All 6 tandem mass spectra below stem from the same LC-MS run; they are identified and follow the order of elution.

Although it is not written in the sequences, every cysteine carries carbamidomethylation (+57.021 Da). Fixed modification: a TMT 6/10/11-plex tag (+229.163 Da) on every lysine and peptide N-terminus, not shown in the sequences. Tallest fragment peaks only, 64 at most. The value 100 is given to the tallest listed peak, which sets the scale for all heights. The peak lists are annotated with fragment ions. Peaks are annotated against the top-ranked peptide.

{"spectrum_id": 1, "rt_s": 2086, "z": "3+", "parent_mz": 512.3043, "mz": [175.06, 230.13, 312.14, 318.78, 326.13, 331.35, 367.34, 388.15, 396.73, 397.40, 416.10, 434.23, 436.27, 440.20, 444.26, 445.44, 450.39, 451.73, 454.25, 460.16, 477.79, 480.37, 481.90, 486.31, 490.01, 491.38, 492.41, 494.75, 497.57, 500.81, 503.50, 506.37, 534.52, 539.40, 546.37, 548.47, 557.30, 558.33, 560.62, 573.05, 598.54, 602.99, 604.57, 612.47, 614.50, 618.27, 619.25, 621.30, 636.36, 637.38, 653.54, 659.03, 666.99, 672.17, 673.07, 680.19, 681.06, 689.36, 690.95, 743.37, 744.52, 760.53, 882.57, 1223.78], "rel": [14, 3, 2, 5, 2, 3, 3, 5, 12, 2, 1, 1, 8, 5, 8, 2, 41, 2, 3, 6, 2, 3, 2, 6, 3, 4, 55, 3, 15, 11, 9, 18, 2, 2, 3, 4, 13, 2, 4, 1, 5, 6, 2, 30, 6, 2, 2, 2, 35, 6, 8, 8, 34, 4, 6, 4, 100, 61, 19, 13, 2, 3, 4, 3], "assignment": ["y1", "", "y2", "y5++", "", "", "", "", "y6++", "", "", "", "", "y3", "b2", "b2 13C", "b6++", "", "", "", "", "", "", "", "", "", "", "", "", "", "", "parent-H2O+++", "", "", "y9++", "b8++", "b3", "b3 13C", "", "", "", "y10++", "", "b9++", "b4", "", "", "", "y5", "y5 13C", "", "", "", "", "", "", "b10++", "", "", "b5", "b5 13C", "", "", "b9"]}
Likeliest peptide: TLLGERPVQHR
Estimated probability: 99%
Modifications: only the fixed ones
Calculated monoisotopic mass: 1533.8942 Da
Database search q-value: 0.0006

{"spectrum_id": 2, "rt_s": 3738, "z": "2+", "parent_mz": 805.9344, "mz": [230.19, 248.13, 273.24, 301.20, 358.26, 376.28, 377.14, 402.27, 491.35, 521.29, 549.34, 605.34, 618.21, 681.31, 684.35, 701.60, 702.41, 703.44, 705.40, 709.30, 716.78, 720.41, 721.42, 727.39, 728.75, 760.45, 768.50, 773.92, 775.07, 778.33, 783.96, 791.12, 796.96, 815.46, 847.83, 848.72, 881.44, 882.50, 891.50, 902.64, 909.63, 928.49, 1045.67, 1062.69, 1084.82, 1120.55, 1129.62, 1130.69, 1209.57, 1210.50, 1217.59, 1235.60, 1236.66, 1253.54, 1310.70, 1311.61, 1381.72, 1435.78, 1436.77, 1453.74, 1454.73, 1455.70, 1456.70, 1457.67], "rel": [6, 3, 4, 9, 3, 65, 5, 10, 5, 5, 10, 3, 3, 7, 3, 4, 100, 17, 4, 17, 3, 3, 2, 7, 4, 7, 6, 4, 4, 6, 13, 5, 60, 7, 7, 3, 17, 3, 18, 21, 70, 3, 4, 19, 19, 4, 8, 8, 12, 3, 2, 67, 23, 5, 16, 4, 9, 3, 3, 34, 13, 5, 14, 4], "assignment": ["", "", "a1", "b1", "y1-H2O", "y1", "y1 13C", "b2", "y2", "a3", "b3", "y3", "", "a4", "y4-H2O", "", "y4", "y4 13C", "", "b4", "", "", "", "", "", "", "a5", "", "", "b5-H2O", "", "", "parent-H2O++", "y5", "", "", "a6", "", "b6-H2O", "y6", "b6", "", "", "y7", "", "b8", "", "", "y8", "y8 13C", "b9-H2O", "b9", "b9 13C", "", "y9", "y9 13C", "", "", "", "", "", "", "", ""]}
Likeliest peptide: ATFCSLPNDK
Estimated probability: 99%
Modifications: only the fixed ones
Calculated monoisotopic mass: 1609.8540 Da
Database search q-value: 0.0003

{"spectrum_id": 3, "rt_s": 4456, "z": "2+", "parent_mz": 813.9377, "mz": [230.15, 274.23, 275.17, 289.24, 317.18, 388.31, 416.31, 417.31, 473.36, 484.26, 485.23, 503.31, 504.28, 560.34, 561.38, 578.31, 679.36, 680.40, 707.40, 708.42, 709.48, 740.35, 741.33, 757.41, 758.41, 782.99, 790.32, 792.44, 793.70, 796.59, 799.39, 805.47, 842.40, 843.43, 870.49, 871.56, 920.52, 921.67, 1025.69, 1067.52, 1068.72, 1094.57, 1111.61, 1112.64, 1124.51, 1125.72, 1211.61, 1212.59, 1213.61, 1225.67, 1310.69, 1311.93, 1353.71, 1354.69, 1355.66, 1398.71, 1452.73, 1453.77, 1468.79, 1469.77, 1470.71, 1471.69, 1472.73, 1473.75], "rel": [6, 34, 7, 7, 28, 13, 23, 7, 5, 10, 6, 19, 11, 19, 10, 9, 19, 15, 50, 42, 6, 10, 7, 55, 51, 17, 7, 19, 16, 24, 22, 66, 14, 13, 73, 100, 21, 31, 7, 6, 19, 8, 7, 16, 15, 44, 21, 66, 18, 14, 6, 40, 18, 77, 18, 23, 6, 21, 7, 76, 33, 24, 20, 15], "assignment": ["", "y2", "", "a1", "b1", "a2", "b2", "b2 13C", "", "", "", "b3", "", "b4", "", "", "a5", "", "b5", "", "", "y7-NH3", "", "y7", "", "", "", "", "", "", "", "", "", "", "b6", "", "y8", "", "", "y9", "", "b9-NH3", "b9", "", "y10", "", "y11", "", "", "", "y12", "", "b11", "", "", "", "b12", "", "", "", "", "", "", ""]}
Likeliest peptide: SVSGFYPGSIEVR
Estimated probability: 99%
Modifications: only the fixed ones
Calculated monoisotopic mass: 1625.8616 Da
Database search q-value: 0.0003

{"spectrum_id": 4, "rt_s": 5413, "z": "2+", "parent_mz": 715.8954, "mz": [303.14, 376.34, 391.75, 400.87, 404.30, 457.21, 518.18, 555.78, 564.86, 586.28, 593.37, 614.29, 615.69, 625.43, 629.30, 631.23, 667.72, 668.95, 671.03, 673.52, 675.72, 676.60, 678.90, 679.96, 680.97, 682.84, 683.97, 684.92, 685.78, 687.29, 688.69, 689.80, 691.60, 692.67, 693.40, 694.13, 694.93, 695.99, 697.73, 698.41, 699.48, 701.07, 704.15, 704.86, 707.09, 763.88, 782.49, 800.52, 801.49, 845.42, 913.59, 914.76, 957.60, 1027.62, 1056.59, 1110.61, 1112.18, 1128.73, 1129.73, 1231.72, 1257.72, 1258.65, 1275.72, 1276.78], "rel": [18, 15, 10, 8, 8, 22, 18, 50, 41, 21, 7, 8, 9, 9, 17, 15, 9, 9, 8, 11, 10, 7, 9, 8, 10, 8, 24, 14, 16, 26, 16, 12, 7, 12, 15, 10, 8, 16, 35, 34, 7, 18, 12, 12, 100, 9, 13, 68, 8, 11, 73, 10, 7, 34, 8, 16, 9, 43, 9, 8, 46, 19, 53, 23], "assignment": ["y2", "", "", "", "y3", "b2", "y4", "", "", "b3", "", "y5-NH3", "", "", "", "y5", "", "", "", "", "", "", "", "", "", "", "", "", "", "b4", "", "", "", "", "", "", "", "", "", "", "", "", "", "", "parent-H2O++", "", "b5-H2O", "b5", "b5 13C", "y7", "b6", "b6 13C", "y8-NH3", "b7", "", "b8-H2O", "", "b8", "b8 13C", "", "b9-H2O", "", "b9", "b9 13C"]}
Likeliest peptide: NIETIINTFH
Estimated probability: 99%
Modifications: only the fixed ones
Calculated monoisotopic mass: 1429.7768 Da
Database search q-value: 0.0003

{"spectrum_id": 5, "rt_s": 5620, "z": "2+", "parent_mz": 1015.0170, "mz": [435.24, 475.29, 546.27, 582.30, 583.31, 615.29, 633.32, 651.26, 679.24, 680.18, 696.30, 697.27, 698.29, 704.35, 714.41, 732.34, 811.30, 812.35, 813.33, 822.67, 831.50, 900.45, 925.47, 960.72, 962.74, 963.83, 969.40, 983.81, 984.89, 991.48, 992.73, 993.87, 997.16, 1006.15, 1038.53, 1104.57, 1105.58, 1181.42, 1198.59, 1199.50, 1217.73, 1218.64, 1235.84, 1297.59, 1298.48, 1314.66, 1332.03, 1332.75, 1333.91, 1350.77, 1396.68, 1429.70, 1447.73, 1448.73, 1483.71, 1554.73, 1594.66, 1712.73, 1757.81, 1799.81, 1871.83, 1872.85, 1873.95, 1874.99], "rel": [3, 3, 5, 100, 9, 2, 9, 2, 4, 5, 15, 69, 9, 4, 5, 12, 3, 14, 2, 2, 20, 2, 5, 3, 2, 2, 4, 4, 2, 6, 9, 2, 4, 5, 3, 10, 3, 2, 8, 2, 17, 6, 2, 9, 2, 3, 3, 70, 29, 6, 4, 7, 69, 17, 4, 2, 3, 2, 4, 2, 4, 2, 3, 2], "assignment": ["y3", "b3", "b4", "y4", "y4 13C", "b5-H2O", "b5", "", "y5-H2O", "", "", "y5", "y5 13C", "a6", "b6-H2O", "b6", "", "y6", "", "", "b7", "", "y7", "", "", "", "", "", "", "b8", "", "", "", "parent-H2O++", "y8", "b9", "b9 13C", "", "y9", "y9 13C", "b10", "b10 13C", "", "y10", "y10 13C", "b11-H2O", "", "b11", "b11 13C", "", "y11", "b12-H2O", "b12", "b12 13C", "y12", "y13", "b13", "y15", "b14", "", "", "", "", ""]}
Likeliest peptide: SGTASVVCLLN[+0.9840]N[+0.9840]FYPR
Estimated probability: 99%
Modifications: deamidation on N11 and deamidation on N12
Calculated monoisotopic mass: 2028.0189 Da
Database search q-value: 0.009

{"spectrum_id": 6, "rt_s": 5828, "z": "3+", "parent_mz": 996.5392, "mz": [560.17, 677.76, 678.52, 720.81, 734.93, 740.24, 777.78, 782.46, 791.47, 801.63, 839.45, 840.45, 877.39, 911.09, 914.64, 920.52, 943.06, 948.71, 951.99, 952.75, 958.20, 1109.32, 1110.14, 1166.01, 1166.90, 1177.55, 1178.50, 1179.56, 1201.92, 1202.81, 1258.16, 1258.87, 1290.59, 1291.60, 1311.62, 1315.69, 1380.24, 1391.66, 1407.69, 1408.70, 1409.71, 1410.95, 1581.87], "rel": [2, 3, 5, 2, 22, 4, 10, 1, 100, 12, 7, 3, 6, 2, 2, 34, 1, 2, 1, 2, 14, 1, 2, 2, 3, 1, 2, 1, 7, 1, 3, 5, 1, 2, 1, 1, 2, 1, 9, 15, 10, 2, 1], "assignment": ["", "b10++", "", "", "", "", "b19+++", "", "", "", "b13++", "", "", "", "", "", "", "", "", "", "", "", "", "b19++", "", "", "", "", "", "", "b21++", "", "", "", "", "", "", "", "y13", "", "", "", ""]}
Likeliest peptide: SGNTFRPEVHLLPPPSEELALNELV
Estimated probability: 90%
Modifications: only the fixed ones
Calculated monoisotopic mass: 2986.5967 Da
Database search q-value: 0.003

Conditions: Species of origin: Homo sapiens. The sample: material: bronchoalveolar lavage fluid supernatant; mixed groups: active TB pretreatment and end of treatment in one TMT set; extract: albumin and IgG depleted, C18 StageTip fractionated peptides; fraction: fraction 5. Cleaved with trypsin. Instrument used: Orbitrap Fusion Lumos. Fragmentation used: CID. The fragment scans are low resolution (about ±0.5 m/z).